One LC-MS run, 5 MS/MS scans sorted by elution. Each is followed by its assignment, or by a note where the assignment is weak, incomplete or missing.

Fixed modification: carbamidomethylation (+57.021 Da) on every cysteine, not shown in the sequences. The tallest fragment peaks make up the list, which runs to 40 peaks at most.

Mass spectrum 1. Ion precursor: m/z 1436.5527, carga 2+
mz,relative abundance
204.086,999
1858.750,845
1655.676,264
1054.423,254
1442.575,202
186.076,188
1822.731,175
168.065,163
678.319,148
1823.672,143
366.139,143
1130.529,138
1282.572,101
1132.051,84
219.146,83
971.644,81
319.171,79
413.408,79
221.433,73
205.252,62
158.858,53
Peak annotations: [(319.171, "y3"), (678.319, "y6"), (1054.423, "y9"), (1442.575, "y12"), (168.065, "ox HexNAc-2H2O"), (186.076, "ox HexNAc-H2O"), (204.086, "ox HexNAc"), (366.139, "ox HexHexNAc"), (1655.676, "Y0"), (1858.750, "Y1")]
Best candidate: N[+1216.4229]VCDICTDDLMGSR [good]

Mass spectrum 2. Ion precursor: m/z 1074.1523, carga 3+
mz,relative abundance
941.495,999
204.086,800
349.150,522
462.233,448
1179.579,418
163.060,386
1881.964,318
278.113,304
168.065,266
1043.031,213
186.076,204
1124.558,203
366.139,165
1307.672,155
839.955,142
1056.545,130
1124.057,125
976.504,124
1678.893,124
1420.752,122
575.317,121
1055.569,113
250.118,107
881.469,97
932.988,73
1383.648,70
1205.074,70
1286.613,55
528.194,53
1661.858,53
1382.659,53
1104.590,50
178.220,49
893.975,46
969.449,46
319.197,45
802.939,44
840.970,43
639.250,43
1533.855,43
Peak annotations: [(319.197, "y3"), (976.504, "y9"), (278.113, "b2"), (349.150, "b3"), (462.233, "b4"), (575.317, "b5"), (250.118, "a2"), (168.065, "ox HexNAc-2H2O"), (186.076, "ox HexNAc-H2O"), (204.086, "ox HexNAc"), (366.139, "ox HexHexNAc"), (528.194, "ox Hex2HexNAc"), (839.955, "Y0(2+)"), (941.495, "Y1(2+)"), (1043.031, "Y2(2+)"), (1124.057, "Y3(2+)"), (1124.558, "Y3(2+) 13C")]
Best candidate: NYAIIKPIGFN[+1540.5285]ETAK selected as M+1 [good]

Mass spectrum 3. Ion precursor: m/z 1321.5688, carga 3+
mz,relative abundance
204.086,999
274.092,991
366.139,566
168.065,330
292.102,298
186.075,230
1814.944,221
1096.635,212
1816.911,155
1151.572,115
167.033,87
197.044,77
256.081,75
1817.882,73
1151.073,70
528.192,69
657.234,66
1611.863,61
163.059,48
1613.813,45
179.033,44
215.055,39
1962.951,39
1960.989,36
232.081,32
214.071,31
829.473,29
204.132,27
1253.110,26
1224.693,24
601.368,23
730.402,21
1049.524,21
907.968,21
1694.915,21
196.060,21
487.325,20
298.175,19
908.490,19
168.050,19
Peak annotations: [(487.325, "y4"), (601.368, "y6"), (730.402, "y7"), (829.473, "y8"), (1096.635, "y11"), (1224.693, "y12"), (168.065, "ox HexNAc-2H2O"), (186.075, "ox HexNAc-H2O"), (204.086, "ox HexNAc"), (274.092, "ox NeuAc-H2O"), (292.102, "ox NeuAc"), (366.139, "ox HexHexNAc"), (528.192, "ox Hex2HexNAc"), (657.234, "ox HexHexNAcNeuAc"), (907.968, "Y1(2+)"), (1611.863, "Y0"), (1814.944, "Y1"), (1960.989, "Y1+Fuc")]
Best candidate: AN[+2350.8304]TTQPGIVEGGQVLK [good]

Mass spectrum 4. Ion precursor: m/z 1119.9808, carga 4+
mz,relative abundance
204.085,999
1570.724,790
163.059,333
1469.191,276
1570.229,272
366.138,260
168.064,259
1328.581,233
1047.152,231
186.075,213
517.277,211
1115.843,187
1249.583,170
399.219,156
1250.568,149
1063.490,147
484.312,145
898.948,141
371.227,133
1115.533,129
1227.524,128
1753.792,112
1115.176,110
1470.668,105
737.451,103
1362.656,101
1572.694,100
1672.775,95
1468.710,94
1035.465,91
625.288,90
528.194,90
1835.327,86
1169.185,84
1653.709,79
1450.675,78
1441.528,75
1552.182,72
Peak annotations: [(517.277, "y4"), (1063.490, "y8"), (1249.583, "y9"), (625.288, "y9(2+)"), (1362.656, "y10"), (371.227, "b3"), (484.312, "b4"), (737.451, "b7"), (1250.568, "b21-NH3(2+)"), (168.064, "ox HexNAc-2H2O"), (186.075, "ox HexNAc-H2O"), (204.085, "ox HexNAc"), (366.138, "ox HexHexNAc"), (528.194, "ox Hex2HexNAc"), (1047.152, "Y1(3+)"), (1468.710, "Y0(2+)"), (1570.229, "Y1(2+)"), (1570.724, "Y1(2+) 13C")]
Best candidate: LKELPGVCN[+1540.5285]ETMMALWEECKPCLK [good]

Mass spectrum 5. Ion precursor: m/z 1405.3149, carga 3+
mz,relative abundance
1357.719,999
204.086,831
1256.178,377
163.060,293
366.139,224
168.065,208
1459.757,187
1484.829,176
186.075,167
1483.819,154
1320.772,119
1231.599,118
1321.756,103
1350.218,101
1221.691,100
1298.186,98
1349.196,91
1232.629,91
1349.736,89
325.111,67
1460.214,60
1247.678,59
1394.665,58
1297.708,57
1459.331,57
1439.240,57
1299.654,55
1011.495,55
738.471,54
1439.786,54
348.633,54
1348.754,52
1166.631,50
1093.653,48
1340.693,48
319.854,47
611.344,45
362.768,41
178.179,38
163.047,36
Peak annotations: nothing assigned
Best candidate: no peptide assigned

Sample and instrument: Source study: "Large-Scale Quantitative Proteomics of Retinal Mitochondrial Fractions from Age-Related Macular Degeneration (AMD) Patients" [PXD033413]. Sampled organism(s): Homo sapiens. The sample: material: retinal pigment epithelium, organelle-enriched fraction; clinical group: early AMD (Minnesota Grading System stage 2). The protein sample was treated with trypsin for digestion. Run on Orbitrap Fusion Lumos.